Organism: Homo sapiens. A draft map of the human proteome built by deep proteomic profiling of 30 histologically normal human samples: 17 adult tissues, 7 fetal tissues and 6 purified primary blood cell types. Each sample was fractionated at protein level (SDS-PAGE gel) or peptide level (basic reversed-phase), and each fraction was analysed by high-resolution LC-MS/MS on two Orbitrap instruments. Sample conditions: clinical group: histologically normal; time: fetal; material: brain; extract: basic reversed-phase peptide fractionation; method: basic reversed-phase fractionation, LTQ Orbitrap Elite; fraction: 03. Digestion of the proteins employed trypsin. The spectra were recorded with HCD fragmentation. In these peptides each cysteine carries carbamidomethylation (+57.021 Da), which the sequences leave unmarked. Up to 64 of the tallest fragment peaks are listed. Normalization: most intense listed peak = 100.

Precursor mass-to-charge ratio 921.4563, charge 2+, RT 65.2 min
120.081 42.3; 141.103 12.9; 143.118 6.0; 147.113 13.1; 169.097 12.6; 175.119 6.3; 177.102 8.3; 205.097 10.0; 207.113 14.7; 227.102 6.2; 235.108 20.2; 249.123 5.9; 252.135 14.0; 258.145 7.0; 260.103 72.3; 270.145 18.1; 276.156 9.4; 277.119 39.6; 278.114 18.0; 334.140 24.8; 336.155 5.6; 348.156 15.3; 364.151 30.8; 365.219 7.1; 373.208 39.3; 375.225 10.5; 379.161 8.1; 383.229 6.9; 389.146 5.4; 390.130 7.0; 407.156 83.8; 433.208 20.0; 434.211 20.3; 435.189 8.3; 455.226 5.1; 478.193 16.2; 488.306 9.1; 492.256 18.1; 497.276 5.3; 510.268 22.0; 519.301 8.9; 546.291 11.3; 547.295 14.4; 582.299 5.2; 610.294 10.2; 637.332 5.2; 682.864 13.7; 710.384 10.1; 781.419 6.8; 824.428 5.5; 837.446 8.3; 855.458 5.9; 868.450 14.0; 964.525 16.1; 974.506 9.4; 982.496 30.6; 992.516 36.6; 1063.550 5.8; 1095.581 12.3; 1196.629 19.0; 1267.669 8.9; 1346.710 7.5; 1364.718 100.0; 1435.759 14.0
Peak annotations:
- y(1) +K, 147.113
- y(2) +E, 276.156
- y(3) +P, 373.208
- y(4) +H, 510.268
- y(6) +SL, 710.384
- y(7) +A, 781.419
- y(8) +S, 868.450
- y(9) +N, 982.496
- y(10) +I, 1095.581
- y(11) +T, 1196.629
- y(12) +A, 1267.669
- y(13) +P, 1364.718
- y(13)(2+), 682.864
- y(14) +A, 1435.759
- b(2) +(carb)-SF, 278.114
- b(3) +E, 407.156
- b(4) +A, 478.193
- y(2)-H2O, 258.145
- y(4)-H2O, 492.256
- y(13)-H2O, 1346.710
- b(2)-H2O, 260.103
- b(3)-H2O, 389.146
- a(3), 379.161
- internal-AP-CO, 141.103
- internal-AP, 169.097
- internal-PE, 227.102
- internal-FE-CO, 249.123
- internal-PAT-H2O, 252.135
- internal-PAT, 270.145
- internal-FE, 277.119
- internal-FEA, 348.156
- internal-PATI, 383.229
- immonium F, 120.081
Ranked matches:
#1 (carb)-SFEAPATINSASLHPEK - 99%
Modified residues: carbamylation on the N-terminus
Theoretical neutral mass: 1840.8955 Da
Error: +1.4 ppm
Explained intensity: 67%
Bonds covered: 14 of 16
Taxon: Homo sapiens
Residues whose order the peaks leave open: S1-F2, S12-L13